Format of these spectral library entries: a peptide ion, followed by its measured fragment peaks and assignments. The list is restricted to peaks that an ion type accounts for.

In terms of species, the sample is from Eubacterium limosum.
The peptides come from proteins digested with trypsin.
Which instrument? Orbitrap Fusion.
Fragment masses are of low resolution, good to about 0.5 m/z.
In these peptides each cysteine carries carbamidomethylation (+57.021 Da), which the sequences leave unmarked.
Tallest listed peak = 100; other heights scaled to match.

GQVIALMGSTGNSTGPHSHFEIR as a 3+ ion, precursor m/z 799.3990
582.35 / 16 <b(6)>
691.37 / 9 <y(12)^2>
713.31 / 36 <b(7)>
714.48 / 11 <b(7)+i>
719.99 / 55 <y(13)^2>
752.49 / 10 <b(8)-H2O>
770.45 / 33 <b(8) or y(14)^2>
814.09 / 38 <y(15)^2>
842.31 / 100 <y(16)^2>
908.14 / 83 <y(17)^2>
940.32 / 9 <b(10)-H2O>
964.54 / 56 <y(18)^2>
1000.13 / 88 <y(19)^2>
1056.68 / 86 <y(20)^2>
1106.26 / 27 <y(21)^2>
Est. probability: 0.99

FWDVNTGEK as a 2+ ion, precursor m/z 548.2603
306.15 / 19 <a(2)>
334.13 / 41 <b(2)>
434.20 / 4 <y(4)>
449.25 / 11 <b(3)>
450.15 / 3 <b(3)+i>
474.83 / 8 <y(8)^2>
539.27 / 10 <prec-H2O^2>
647.24 / 12 <y(6)>
648.18 / 4 <y(6)+i>
762.30 / 100 <y(7)>
932.41 / 2 <b(8)-NH3>
Est. probability: 0.99

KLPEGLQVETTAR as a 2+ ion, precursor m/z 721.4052
242.21 / 2 <b(2)>
448.17 / 5 <y(4)>
577.38 / 7 <y(5)>
601.01 / 100 <y(11)^2>
657.63 / 17 <y(12)^2>
713.33 / 8 <prec-NH3^2>
804.44 / 5 <y(7)>
917.58 / 4 <y(8)>
918.59 / 2 <y(8)+i>
974.61 / 11 <y(9)>
975.53 / 6 <y(9)+i>
1103.66 / 3 <y(10)>
1200.71 / 18 <y(11)>
1201.72 / 16 <y(11)+i>
Est. probability: 0.99